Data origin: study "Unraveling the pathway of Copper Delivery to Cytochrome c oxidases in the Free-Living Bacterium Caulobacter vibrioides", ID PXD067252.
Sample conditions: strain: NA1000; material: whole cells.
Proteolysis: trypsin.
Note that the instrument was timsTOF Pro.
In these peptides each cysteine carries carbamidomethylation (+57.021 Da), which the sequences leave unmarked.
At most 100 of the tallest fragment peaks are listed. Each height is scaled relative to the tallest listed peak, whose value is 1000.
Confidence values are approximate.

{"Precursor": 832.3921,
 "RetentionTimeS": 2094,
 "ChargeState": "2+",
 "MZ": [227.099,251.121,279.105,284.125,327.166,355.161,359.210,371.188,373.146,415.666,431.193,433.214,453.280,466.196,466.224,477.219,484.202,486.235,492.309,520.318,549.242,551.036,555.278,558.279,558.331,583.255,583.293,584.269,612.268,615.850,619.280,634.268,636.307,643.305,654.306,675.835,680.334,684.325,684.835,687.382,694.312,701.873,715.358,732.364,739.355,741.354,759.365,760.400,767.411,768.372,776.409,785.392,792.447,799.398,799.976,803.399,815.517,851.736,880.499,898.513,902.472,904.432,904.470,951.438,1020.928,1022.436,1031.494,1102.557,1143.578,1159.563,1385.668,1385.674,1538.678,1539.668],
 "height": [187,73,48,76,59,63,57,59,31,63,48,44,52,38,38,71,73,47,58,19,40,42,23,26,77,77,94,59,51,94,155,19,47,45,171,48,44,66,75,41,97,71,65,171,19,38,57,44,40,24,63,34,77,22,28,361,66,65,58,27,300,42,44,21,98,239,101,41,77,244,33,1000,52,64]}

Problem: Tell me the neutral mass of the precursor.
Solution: That works out to 1662.770 Da: (m/z − 1.00728) × 2.

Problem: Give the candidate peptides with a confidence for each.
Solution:
1. FMPEGAEVALADSNGR: very high

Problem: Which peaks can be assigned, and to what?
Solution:
433.21	y4
619.28	y6
732.36	y7
803.40	y8
902.47	y9
1102.56	y11
1159.56	y12
1385.67	y14
785.39	y8-H2O
636.31	y13-NH3^2
684.33	y14-H2O^2
684.84	y14-NH3^2
251.12	a2
284.13	internal PEG
355.16	internal PEGA
484.20	internal PEGAE

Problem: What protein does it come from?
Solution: histidine kinase (phyK, A0A0H3CDH4), residues 190 to 205.